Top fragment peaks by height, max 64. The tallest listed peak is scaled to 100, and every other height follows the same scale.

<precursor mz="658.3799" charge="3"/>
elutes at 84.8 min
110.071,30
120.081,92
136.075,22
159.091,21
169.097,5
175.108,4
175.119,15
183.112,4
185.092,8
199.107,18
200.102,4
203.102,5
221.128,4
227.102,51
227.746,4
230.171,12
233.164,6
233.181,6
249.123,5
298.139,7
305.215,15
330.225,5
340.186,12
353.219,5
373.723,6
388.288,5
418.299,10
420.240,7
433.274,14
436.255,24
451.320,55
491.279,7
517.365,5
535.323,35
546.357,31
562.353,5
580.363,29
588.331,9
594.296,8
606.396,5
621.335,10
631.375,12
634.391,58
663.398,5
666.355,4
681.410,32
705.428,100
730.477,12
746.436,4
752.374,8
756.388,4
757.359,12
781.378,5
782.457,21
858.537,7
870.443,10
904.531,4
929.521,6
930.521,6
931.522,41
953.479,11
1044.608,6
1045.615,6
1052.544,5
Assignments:
  451.320 y1
  580.363 y2
  681.410 y3
  782.457 y4
  929.521 y5
  436.255 b1
  535.323 b2
  634.391 b3
  705.428 b4
  931.522 b6
  1044.608 b7
  562.353 y2-H2O
  663.398 y3-H2O
  606.396 a3
  169.097 internal AP
  175.108 internal TT-CO
  185.092 internal TT-H2O
  199.107 internal PE-CO
  203.102 internal TT
  221.128 internal FT-CO
  227.102 internal PE
  249.123 internal FT
  298.139 internal APE
  340.186 internal PEL
  120.081 imm. F
  305.215 tag ion
  930.521 y5 iso1
  1045.615 b7 iso1
Putative IDs:
  (+304.21)-MVVAPELFTTEK(+304.21)	confident, 99%
Modifications: a TMTpro tag on the N-terminus and a TMTpro tag on K12 | Formula: C78[13C]14H151N15[15N]4O25S | Share of listed intensity explained: 66% | Source protein: Glycogen debranching enzyme (AGL, P35573) | Location: 1385-1396 | Protein's organism: Homo sapiens | Termini: one end was not made by the enzyme

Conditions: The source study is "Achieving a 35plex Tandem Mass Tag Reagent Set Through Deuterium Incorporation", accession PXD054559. The origin of the sample is Homo sapiens. Experimental condition: material: cells. Proteolysis was carried out with trypsin. The technique used to fragment the peptides was HCD.